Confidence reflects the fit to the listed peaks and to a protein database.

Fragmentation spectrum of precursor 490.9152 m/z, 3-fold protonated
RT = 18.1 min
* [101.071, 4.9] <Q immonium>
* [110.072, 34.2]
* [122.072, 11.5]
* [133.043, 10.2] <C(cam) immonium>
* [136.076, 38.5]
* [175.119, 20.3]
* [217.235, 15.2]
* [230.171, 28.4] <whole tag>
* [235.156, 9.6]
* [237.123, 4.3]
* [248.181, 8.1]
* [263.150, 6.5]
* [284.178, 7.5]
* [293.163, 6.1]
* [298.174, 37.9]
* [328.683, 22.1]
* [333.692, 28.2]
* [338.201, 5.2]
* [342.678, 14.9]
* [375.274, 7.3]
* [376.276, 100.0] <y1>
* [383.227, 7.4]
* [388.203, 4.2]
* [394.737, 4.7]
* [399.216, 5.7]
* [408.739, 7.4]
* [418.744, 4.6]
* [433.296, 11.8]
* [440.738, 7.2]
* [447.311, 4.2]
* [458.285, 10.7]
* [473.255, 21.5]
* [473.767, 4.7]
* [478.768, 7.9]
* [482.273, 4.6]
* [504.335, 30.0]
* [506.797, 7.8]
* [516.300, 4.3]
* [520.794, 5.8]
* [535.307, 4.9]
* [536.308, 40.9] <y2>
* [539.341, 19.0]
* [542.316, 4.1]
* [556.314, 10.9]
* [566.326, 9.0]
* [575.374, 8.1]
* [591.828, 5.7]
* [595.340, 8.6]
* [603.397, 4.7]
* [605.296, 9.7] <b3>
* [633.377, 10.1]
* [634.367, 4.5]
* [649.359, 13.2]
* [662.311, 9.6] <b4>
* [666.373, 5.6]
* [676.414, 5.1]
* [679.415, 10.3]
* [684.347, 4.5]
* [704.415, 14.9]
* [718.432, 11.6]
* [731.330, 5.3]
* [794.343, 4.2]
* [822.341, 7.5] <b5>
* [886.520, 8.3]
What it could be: {"[+229.1629]-C[+57.0215]SQGC[+57.0215]IC[+57.0215]K[+229.1629]": 0.99}
Modifications: a TMT 6/10/11-plex tag on the N-terminus, carbamidomethylation on C1, carbamidomethylation on C5, carbamidomethylation on C7 and a TMT 6/10/11-plex tag on K8; Calculated monoisotopic mass: 1469.7195 Da; Mass error: +2.9 ppm; Precursor neutral mass: 1469.724 Da; Residues whose order the peaks leave open: C1-Q3

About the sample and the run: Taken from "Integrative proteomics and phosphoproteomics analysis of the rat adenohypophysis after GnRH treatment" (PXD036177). The sample was obtained from Rattus norvegicus. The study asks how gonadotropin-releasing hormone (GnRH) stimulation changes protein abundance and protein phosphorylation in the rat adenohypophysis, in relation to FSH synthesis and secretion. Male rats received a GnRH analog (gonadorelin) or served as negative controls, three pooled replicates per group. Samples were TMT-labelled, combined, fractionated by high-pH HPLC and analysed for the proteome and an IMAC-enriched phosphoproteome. Recorded for this sample: material: adenohypophysis; multiplexed conditions: negative control and GnRH (gonadorelin) treated. Protease used: trypsin. Instrument: Q Exactive HF; fragmentation: HCD.